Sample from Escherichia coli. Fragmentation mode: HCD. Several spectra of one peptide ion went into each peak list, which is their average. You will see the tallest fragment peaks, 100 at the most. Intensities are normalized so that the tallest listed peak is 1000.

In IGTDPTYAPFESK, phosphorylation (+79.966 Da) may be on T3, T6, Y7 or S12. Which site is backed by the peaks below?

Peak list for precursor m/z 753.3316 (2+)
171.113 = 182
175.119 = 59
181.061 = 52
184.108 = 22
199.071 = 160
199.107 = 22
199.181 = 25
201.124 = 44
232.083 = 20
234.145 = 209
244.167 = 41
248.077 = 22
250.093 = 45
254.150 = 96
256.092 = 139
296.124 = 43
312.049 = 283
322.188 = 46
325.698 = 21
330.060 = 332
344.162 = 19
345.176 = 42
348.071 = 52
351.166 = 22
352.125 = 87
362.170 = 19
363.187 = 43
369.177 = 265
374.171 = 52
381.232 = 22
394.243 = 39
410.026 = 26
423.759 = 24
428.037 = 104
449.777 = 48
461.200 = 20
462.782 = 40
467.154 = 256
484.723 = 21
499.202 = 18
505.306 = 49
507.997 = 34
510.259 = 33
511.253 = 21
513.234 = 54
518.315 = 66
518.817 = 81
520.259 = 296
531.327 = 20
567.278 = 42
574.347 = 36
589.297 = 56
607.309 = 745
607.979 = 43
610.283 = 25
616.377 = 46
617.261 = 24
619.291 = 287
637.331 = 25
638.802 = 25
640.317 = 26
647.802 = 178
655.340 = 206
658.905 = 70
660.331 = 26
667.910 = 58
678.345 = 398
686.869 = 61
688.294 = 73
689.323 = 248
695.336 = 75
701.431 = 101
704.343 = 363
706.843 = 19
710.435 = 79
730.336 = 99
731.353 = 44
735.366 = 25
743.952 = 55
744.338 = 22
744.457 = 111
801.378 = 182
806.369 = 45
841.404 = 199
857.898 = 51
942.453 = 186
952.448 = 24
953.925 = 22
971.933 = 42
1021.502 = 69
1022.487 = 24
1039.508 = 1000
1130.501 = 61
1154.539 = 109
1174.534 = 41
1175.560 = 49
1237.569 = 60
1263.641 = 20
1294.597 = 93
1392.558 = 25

The fragment evidence, b4 at 467.154, y9++ at 520.259 and y9 at 1039.508, agrees with T3 but not with T6. It is T3, and not Y7, that fits b4 at 467.154, y9++ at 520.259 and y9 at 1039.508. It is T3, and not S12, that fits y5 at 607.309, y6 at 678.345 and y9 at 1039.508. Position of the modification: T3. Written out: IGT[Phospho]DPTYAPFESK.

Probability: 99%
Annotated peaks: 1039.508 -> y9, 607.309 -> y5, 678.345 -> y6, 704.343 -> prec-H3PO4++, 520.259 -> y9++, 619.291 -> y11-H3PO4++, 369.177 -> b4-H3PO4, 467.154 -> b4, 234.145 -> y2, 841.404 -> y7, 942.453 -> y8, 171.113 -> b2, 801.378 -> b8-H3PO4, 647.802 -> y12-H3PO4++, 1154.539 -> y10, 730.336 -> b7-H3PO4, 254.150 -> b3-H3PO4, 1294.597 -> y12-H3PO4, 352.125 -> b3, 1021.502 -> y9-H2O, 1237.569 -> y11-H3PO4, 589.297 -> y5-H2O, 374.171 -> int. PFE, 363.187 -> y3, 567.278 -> b6-H3PO4, 345.176 -> y3-H2O, 1174.534 -> b11-H3PO4, 510.259 -> y4, 660.331 -> y6-H2O, 1392.558 -> y12, 1022.487 -> y9-NH3, 199.107 -> int. PT, 511.253 -> y9-H2O++, 461.200 -> int. PFES, 362.170 -> int. PTY, 344.162 -> int. PTY-H2O